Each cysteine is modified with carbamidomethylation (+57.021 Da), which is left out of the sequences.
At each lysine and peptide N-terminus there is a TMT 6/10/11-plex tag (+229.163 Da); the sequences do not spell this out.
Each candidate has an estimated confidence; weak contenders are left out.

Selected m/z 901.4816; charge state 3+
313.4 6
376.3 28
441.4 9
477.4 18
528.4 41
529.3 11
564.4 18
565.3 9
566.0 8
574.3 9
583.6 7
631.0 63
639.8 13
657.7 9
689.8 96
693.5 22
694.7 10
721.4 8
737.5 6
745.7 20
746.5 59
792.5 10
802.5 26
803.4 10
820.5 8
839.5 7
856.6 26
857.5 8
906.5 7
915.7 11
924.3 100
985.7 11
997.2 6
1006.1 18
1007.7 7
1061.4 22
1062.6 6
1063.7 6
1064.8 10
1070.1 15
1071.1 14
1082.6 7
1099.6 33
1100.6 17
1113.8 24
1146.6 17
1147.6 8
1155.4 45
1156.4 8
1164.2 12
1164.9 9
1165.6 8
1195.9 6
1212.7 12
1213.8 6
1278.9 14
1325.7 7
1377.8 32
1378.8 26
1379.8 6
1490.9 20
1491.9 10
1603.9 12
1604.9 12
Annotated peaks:
376.3: y1+
477.4: y2+
564.4: y3+
574.3: b10-H2O++
583.6: b10++
631.0: b11-H2O++
639.8: b11++
689.8: b12++
693.5: y4+
721.4: b5+
792.5: b6+
802.5: b14++
856.6: y5+
857.5: y5+ M+1
906.5: b7+
924.3: b16++
985.7: y6+
1007.7: b8+
1070.1: b18++
1082.6: y7-NH3+
1099.6: y7+
1100.6: y7+ M+1
1113.8: b19++
1155.4: b20-H2O++
1165.6: b10+
1212.7: y8+
1213.8: y8+ M+1
1325.7: y9+
1377.8: b12+
1378.8: b12+ M+1
1490.9: b13+
1491.9: b13+ M+1
1603.9: b14+
1604.9: b14+ M+1
Best hit: FGDTAANTGTLVILNEYESTK
Estimated probability: 99%
Modified residues: only the fixed ones
Calculated mass: 2701.4216 Da
Mass error: +0.5 ppm
Cleavages seen: 15 of 20
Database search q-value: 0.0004
Source protein: ADP,ATP carrier protein (PCAL00307_LOCUS19120, A0A7S4A4T1)
Position in protein: 114-134
Protein's organism: Pelagomonas calceolata
Residues the ladder does not order: F1-A5, G9-T10

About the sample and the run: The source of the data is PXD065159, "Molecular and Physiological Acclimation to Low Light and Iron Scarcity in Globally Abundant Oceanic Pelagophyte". Taxon: Pelagomonas calceolata. The study examines how the marine pelagophyte Pelagomonas calceolata acclimates to combined iron and light limitation. Cultures grown at high or low light and iron replete, deplete, or iron-resupplied were sampled at day and night for TMT-labelled proteomics, pooled into five TMT 10-plex sets with internal reference channels and fractionated by high-pH chromatography. Recorded for this sample: strain: CCMP1756; material: cells; medium: Aquil synthetic seawater; mixed conditions: iron replete, deplete and resupply at high and low light, day and night, plus pooled reference; fraction: 9. Digestion protease: trypsin. The peptide ions were fragmented by CID; the mass spectrometer was LTQ Orbitrap Velos. Fragment tolerance: 0.5 m/z.